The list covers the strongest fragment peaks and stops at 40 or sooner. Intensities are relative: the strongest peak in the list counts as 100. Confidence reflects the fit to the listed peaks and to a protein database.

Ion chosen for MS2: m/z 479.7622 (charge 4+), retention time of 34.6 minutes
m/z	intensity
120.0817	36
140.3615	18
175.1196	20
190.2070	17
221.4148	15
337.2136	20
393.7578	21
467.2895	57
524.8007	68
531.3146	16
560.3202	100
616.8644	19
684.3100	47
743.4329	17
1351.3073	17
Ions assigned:
m/z 175.1196: y1 +R
m/z 337.2136: y6++
m/z 393.7578: y7++ +L
m/z 467.2895: y8++ +F
m/z 524.8007: y9++ +D
m/z 560.3202: y10++ +A
m/z 616.8644: y11++ +L
m/z 684.3100: b6
m/z 120.0817: immonium F
Proposed sequence: FAHEQALADFLTAAVRR
ID confidence: fairly confident
Modified residues: none | Chemical formula: C86H134N26O24 | Calculated mass: 1915.0064 Da | Precursor mass error: +6.9 ppm | Explained intensity: 80% | Cleavages seen: 7 of 16 | Protein: DNA mismatch repair protein MutL (mutL, A0A8S0Y3C2) | Position in protein: 309-325 | Observed mass: 1915.020 Da

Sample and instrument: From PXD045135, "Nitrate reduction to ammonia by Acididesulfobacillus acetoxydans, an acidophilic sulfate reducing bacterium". Species of origin: Acididesulfobacillus acetoxydans. Digested with trypsin. MS2 spectra: HCD, acquired on Orbitrap Exploris 480.